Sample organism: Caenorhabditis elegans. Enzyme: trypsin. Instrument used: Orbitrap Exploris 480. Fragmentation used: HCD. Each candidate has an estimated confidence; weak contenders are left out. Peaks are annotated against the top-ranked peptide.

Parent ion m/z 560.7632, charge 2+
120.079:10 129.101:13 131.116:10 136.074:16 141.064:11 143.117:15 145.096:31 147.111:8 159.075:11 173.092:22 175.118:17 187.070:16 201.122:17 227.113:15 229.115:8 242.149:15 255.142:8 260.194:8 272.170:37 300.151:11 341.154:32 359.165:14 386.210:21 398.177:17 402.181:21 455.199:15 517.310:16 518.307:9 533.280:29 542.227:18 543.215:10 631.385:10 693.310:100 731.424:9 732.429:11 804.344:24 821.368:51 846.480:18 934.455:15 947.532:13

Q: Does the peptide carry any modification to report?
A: Yes (carbamidomethylation on C5).

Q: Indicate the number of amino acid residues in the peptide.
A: Number of residues: 9.

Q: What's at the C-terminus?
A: Arginine (R).

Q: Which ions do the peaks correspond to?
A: 175.118 is y1; 272.170 is y2; 386.210 is y3; 533.280 is y4; 693.310 is y5; 821.368 is y6; 934.455 is y7; 187.070 is b2; 300.151 is b3; 255.142 is y2-17; 804.344 is y6-17; 159.075 is a2; 201.122 is int(DL-28); 229.115 is int(DL); 242.149 is int(LQ); 402.181 is int(LQC[+57.0215]); 120.079 is imm F

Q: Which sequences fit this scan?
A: ADLQC[+57.0215]FNPR (prob. 99%)